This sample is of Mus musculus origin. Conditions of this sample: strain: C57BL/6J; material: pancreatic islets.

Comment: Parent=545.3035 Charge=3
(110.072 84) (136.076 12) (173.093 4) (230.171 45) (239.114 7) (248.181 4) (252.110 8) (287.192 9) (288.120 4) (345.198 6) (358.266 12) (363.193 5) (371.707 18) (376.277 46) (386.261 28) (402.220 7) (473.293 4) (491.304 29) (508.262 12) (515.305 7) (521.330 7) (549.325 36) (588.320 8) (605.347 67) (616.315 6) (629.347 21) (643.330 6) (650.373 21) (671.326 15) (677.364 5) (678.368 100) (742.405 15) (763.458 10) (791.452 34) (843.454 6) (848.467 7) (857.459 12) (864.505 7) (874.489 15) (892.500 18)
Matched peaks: 376.277 y1, 491.304 y2, 605.347 y3, 742.405 y4, 371.707 y4(2+), 843.454 y5, 287.192 b1, 386.261 b2, 549.325 b3, 678.368 b4, 791.452 b5, 892.500 b6, 473.293 y2-18, 588.320 y3-17, 363.193 y4-17(2+), 616.315 y8-17(2+), 874.489 b6-18, 358.266 a2, 521.330 a3, 650.373 a4, 763.458 a5, 864.505 a6, 239.114 int TH, 252.110 int HN, 110.072 Imm-H, 136.076 Imm-Y, 230.171 tag ion
Peptide matches:
  (tmt)-GVYELTHNN(deam)K(tmt) [near certain]
Mass error: +0.6 ppm; Intensity explained: 86%; Backbone bonds with an ion: 9 of 9; From protein: Probable C-mannosyltransferase DPY19L4 (Dpy19l4, A2AJQ3); Residues: 114-123; Taxon: Mus musculus; Residues the ladder does not order: none